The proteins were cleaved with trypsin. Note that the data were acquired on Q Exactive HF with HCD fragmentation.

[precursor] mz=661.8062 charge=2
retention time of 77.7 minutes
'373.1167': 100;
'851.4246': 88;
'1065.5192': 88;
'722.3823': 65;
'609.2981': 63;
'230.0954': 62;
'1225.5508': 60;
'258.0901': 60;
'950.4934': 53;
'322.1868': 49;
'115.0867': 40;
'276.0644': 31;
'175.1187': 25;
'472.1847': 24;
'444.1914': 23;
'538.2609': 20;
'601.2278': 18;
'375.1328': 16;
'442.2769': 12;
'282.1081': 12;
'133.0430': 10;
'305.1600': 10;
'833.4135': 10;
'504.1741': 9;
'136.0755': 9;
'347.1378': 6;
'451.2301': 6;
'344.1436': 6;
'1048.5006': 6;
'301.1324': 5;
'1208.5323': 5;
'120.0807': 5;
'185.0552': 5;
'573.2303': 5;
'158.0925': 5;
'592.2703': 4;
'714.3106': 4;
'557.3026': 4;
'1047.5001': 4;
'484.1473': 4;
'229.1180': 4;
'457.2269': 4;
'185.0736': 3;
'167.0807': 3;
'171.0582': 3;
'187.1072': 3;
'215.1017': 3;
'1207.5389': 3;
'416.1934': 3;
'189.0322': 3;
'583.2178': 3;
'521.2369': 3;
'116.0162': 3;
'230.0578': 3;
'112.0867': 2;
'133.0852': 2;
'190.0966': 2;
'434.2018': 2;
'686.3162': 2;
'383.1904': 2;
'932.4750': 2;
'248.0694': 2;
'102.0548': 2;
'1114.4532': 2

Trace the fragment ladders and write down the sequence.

Converting the precursor at m/z 661.8062 (2+) to neutral mass gives 1321.598 Da.

y ions: C-terminus first, starting mass water plus a proton (19.018):
y1 175.1187: +156.1009 = R
y2 322.1868: +147.0681 = F
y3 451.2301: +129.0433 = E
y4 538.2609: +87.0308 = S
y5 609.2981: +71.0372 = A
y6 722.3823: +113.0842 = L/I
y7 851.4246: +129.0423 = E
y8 950.4934: +99.0688 = V
y9 1065.5192: +115.0258 = D
y10 1225.5508: +160.0316 = C(+57.02)
Difference between MH+ and the last y ion: 97.05 = P

From the N-terminus, the b series, with one proton (1.007) as its origin:
b2 258.0901: +257.0828 = a mass that would fit C(+57.02) + P, or E + Q
b3 373.1167: +115.0266 = D
b4 472.1847: +99.0680 = V
b5 601.2278: +129.0431 = E
b6 714.3106: +113.0828 = L/I

The matched sequence, PC[+57.0215]DVEIASEFR, has a theoretical mass of 1321.597 Da. These steps cannot tell L from I.

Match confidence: 99%
Marked peaks:
* 102.0548 = immonium E
* 112.0867 = immonium R-NH3
* 120.0807 = immonium F
* 133.0430 = immonium C(cam)
* 158.0925 = y1-NH3
* 175.1187 = y1
* 187.1072 = internal DV-CO
* 215.1017 = internal DV
* 229.1180 = internal VE
* 230.0954 = a2
* 248.0694 = internal C[+57.0215]D-CO
* 258.0901 = b2
* 276.0644 = internal C[+57.0215]D
* 305.1600 = y2-NH3
* 322.1868 = y2
* 344.1436 = internal DVE
* 373.1167 = b3
* 375.1328 = internal C[+57.0215]DV
* 434.2018 = y3-NH3
* 444.1914 = a4
* 451.2301 = y3
* 457.2269 = internal DVEI
* 472.1847 = b4
* 504.1741 = internal C[+57.0215]DVE
* 521.2369 = y4-NH3
* 538.2609 = y4
* 573.2303 = a5
* 583.2178 = b5-H2O
* 592.2703 = y5-NH3
* 601.2278 = b5
* 609.2981 = y5
* 686.3162 = a6
* 714.3106 = b6
* 722.3823 = y6
* 833.4135 = y7-H2O
* 851.4246 = y7
* 932.4750 = y8-H2O
* 950.4934 = y8
* 1047.5001 = y9-H2O
* 1048.5006 = y9-NH3
* 1065.5192 = y9
* 1207.5389 = y10-H2O
* 1208.5323 = y10-NH3
* 1225.5508 = y10